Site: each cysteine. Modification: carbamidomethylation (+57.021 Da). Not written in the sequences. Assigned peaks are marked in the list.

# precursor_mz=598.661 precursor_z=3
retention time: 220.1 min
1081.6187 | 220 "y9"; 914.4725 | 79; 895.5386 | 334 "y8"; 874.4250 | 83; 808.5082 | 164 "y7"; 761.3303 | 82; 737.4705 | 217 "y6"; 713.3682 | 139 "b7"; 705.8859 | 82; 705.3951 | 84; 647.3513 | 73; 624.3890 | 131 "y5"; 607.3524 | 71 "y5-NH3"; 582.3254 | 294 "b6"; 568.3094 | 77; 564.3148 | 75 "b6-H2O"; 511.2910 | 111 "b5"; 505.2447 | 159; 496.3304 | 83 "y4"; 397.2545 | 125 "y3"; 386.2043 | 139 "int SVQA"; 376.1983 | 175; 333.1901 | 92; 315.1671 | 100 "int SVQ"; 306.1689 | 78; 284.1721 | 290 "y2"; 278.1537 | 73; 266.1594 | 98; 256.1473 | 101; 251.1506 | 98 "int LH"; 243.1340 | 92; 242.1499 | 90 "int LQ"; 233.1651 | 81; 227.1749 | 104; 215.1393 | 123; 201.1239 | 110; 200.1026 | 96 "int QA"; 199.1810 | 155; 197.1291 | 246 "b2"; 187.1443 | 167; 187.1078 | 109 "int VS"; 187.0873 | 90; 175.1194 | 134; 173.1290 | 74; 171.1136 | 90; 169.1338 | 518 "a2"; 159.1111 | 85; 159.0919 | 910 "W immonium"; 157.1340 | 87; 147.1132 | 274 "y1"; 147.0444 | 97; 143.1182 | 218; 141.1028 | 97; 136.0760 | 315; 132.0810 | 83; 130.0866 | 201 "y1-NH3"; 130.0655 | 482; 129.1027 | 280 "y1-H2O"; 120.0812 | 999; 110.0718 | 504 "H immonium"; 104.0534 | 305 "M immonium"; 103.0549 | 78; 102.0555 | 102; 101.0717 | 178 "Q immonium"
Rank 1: PVSVQAMWSALQVLHK
Posterior probability: 0.99
Mods: none
Monoisotopic mass: 1792.9658 Da
Bonds covered: 12 of 15
From protein: Protein phosphatase Slingshot homolog 1 (SSH1, Q8WYL5)
Species: Homo sapiens
Precursor neutral mass: 1792.961 Da
Order not shown by the fragments: P1-V2, S3-Q5

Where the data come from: The sample under study is from Homo sapiens. Ion dissociation was performed by HCD.